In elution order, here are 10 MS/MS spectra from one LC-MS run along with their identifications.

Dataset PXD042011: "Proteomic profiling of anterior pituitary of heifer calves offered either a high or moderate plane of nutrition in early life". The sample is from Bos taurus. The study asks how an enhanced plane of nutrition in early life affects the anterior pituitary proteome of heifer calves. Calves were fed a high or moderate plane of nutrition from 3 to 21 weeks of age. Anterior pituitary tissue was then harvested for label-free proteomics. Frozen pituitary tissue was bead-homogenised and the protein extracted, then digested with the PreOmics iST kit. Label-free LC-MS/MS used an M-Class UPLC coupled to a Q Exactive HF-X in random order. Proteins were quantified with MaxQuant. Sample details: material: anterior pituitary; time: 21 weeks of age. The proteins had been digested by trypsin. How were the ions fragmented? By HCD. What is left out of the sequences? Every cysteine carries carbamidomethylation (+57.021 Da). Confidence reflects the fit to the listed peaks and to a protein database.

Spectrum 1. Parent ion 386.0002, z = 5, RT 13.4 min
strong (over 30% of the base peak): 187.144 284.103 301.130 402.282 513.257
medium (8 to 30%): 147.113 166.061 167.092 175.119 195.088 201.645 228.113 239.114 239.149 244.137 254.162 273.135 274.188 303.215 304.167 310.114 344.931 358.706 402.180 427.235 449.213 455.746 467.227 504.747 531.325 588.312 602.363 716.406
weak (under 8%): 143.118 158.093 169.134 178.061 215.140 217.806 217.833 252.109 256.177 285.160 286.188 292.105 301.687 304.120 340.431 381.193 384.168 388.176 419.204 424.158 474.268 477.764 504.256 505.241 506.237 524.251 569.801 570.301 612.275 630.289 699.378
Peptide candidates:
1) RPHDSLHEPAAPSRAER 90%
Precursor error: +1.6 ppm | Share of listed intensity explained: 5% | Taxon: Bos taurus
Marked peaks: y1 at 175.12 | y2 at 304.17 | y9^2 at 477.76 | b2 at 254.16 | y1-NH3 at 158.09
Probably co-isolated: YHTINGHNAEVRK (4+, m/z 385.45): y1 at 147.11 | b2 at 301.13 | y2 at 303.22 | b3 at 402.18 | y3 at 402.28 | y4 at 531.33 | y5 at 602.36 | y6 at 716.41

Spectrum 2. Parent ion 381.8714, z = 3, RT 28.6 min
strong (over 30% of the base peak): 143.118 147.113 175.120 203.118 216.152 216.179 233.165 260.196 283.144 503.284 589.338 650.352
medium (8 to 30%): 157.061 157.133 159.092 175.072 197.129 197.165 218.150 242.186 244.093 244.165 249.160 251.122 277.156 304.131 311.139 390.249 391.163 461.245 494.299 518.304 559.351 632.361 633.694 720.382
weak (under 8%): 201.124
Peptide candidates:
1) IYFMAGASRK 99%
Precursor error: +1.5 ppm | Share of listed intensity explained: 18% | Taxon: Bos taurus
Marked peaks: y1 at 147.11 | y3 at 390.25 | y5 at 518.30 | y6 at 589.34 | y7 at 720.38 | b2 at 277.16 | a2 at 249.16

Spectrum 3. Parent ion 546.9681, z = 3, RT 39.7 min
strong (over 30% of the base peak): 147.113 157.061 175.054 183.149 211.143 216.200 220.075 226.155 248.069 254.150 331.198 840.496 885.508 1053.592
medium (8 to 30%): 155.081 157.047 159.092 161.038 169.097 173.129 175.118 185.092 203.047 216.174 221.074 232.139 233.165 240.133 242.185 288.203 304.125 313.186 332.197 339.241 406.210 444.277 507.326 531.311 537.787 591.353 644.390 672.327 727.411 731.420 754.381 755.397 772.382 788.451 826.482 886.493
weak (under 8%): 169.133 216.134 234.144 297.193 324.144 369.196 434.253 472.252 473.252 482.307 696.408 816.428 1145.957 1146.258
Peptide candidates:
1) CSPLKPAPGSLSLPSK 99%
Precursor error: +0.8 ppm | Share of listed intensity explained: 43% | Taxon: Bos taurus
Marked peaks: y1 at 147.11 | y2 at 234.14 | y3 at 331.20 | y4 at 444.28 | y5 at 531.31 | y6 at 644.39 | y7 at 731.42 | y8 at 788.45 | y9 at 885.51 | y11 at 1053.59 | y12^2 at 591.35 | y14^2 at 696.41 | b2 at 248.07 | b7 at 754.38 | y2-H2O at 216.13 | y3-H2O at 313.19 | y9-H2O^2 at 434.25 | a2 at 220.08 | internal-KPA at 297.19 | internal-PLK at 339.24 | internal-PLKPA at 507.33

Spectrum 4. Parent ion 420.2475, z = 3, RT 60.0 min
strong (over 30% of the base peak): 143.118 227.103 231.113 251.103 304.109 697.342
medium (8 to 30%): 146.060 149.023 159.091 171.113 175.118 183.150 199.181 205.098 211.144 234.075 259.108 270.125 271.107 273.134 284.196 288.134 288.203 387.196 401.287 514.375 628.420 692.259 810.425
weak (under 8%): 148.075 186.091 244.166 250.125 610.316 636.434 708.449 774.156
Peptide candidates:
1) TREPFNLLLR 90%
Precursor error: +1.0 ppm | Share of listed intensity explained: 13% | Taxon: Bos taurus
Marked peaks: y1 at 175.12 | y2 at 288.20 | y3 at 401.29 | y4 at 514.38 | y5 at 628.42 | b3 at 387.20

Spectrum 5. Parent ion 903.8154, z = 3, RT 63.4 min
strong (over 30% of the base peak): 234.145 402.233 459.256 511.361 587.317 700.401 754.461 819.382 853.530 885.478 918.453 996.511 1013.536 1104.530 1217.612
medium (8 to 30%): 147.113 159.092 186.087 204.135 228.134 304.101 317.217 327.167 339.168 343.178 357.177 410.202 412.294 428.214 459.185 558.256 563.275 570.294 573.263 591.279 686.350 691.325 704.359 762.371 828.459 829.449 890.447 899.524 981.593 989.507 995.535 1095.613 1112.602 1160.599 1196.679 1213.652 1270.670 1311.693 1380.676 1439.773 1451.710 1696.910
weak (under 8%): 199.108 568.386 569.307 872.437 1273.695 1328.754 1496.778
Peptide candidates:
1) KLGLVGWVQNTDQGTVQGQLQGPASK 99%
Precursor error: -0.1 ppm | Share of listed intensity explained: 62% | Taxon: Bos taurus
Marked peaks: y1 at 147.11 | y2 at 234.15 | y4 at 402.23 | y5 at 459.26 | y6 at 587.32 | y7 at 700.40 | y8 at 828.46 | y9 at 885.48 | y10 at 1013.54 | y11 at 1112.60 | y12 at 1213.65 | y13 at 1270.67 | b4 at 412.29 | b5 at 511.36 | b6 at 568.39 | b7 at 754.46 | b8 at 853.53 | b9 at 981.59 | b10 at 1095.61 | b11 at 1196.68 | b12 at 1311.69 | b13 at 1439.77 | b14 at 1496.78 | b16 at 1696.91 | y6-H2O at 569.31 | y6-NH3 at 570.29 | y10-H2O at 995.54 | y10-NH3 at 996.51 | internal-QG at 186.09 | internal-VQ at 228.13 | internal-VGW at 343.18 | internal-QNTD at 459.19 | immonium W at 159.09

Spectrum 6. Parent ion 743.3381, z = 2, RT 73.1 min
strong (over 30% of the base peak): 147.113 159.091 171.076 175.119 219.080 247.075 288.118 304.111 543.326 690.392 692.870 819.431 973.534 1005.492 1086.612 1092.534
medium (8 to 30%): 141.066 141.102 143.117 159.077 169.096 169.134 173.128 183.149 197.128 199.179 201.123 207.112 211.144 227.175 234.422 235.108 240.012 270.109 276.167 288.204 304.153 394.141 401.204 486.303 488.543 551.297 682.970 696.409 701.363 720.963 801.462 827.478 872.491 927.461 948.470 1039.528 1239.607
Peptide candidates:
1) DMFSGEEFGPLTR 99%
Precursor error: +0.7 ppm | Share of listed intensity explained: 38% | Taxon: Bos taurus
Marked peaks: y1 at 175.12 | y2 at 276.17 | y4 at 486.30 | y5 at 543.33 | y6 at 690.39 | y7 at 819.43 | y8 at 948.47 | y9 at 1005.49 | y10 at 1092.53 | y11 at 1239.61 | b2 at 247.08 | b3 at 394.14 | a2 at 219.08

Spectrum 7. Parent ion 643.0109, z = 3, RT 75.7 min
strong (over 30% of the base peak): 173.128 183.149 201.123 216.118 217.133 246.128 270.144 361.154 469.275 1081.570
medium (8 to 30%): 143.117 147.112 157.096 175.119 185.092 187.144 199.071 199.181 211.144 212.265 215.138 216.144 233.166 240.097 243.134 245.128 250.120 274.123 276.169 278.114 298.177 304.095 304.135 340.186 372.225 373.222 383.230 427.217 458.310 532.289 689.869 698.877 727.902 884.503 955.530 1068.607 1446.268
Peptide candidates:
1) SLCIPFKPLCELPPGAK 90%
Precursor error: +0.1 ppm | Share of listed intensity explained: 36% | Taxon: Bos taurus
Marked peaks: y1 at 147.11 | y4 at 372.23 | y5 at 469.28 | y10 at 1081.57 | b2 at 201.12 | b3 at 361.15 | y8-H2O^2 at 427.22 | y10-H2O^2 at 532.29 | a2 at 173.13 | internal-ELP at 340.19 | internal-PFK at 373.22

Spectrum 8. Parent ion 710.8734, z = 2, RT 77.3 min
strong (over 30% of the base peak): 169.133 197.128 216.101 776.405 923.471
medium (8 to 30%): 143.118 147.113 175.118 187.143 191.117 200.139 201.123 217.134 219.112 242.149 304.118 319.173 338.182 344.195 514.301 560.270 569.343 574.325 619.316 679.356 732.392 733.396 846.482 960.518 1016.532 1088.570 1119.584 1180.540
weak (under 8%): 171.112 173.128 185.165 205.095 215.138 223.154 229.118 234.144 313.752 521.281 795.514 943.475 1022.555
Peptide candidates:
1) LGMPVFPSAAQFR 99%
Precursor error: -0.7 ppm | Share of listed intensity explained: 29% | Taxon: Bos taurus
Marked peaks: y1 at 175.12 | y4 at 521.28 | y6 at 679.36 | y7 at 776.41 | y8 at 923.47 | y9 at 1022.56 | y10 at 1119.58 | b2 at 171.11 | a2 at 143.12 | internal-PVF at 344.20

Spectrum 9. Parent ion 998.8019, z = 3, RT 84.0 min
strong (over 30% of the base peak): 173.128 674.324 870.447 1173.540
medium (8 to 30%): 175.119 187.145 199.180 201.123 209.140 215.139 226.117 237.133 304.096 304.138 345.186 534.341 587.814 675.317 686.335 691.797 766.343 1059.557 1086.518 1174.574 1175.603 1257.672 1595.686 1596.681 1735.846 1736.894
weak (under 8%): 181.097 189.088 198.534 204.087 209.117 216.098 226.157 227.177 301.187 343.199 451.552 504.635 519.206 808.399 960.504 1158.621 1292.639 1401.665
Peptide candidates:
1) TSNTDGVNSFLDKVDEVSSEPVPESWR 90%
Precursor error: -1.7 ppm | Share of listed intensity explained: 38% | Taxon: Bos taurus
Marked peaks: y1 at 175.12 | y5 at 674.32 | y7 at 870.45 | y9 at 1086.52 | y10 at 1173.54 | y12 at 1401.67 | b2 at 189.09 | b5 at 519.21 | internal-DKV at 343.20

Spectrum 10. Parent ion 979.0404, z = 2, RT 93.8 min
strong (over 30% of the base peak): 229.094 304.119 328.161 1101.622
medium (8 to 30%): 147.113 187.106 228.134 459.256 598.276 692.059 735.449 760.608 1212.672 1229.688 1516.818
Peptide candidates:
1) NNVISTVQPGAFLGLGELK 90%
Precursor error: -0.9 ppm | Share of listed intensity explained: 66% | Taxon: Bos taurus
Marked peaks: y1 at 147.11 | y11 at 1101.62 | y12 at 1229.69 | y15 at 1516.82 | b2 at 229.09 | b3 at 328.16 | y12-NH3 at 1212.67 | internal-VQ at 228.13